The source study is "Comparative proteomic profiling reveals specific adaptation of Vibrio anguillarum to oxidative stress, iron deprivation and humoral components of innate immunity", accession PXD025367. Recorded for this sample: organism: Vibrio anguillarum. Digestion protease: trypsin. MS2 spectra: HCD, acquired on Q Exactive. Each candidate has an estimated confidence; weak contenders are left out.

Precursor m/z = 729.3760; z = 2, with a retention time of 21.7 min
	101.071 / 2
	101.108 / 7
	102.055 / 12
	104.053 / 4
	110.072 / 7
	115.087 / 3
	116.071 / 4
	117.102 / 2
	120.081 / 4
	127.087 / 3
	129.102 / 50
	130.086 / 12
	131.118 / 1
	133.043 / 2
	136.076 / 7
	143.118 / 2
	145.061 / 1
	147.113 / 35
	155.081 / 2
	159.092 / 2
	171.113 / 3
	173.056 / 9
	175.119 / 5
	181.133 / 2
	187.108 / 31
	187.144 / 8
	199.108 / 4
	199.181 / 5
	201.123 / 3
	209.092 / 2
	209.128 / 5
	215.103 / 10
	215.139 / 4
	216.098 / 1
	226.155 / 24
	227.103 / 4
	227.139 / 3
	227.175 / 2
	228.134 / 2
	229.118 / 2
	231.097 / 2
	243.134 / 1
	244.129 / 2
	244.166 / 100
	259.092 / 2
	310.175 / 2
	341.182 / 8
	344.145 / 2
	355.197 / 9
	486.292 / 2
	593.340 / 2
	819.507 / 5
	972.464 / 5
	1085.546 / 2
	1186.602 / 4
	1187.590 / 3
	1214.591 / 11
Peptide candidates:
#1 DVEELRTQ(+0.98)LEPK 0.95
Formula: C62H104N16O24 | Monoisotopic mass: 1456.7409 Da | Bonds covered: 6 of 11 | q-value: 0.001 | Order not shown by the fragments: D1-V2, E4-Q8
Ion assignments: 101.108 (imm K) | 102.055 (imm E) | 129.102 (y1-H2O) | 130.086 (y1-NH3) | 147.113 (y1) | 187.108 (a2) | 199.108 (int EP-CO) | 201.123 (int VE-CO) | 209.092 (int EP-H2O) | 215.103 (b2) | 215.139 (int EL-CO) | 226.155 (y2-H2O) | 227.103 (int EP) | 227.139 (y2-NH3) | 229.118 (int VE) | 231.097 (int TQ(+0.98)) | 243.134 (int EL) | 244.166 (y2) | 259.092 (int EE) | 344.145 (b3) | 355.197 (y3-H2O) | 486.292 (y4) | 972.464 (b8) | 1085.546 (b9) | 1186.602 (a10) | 1214.591 (b10)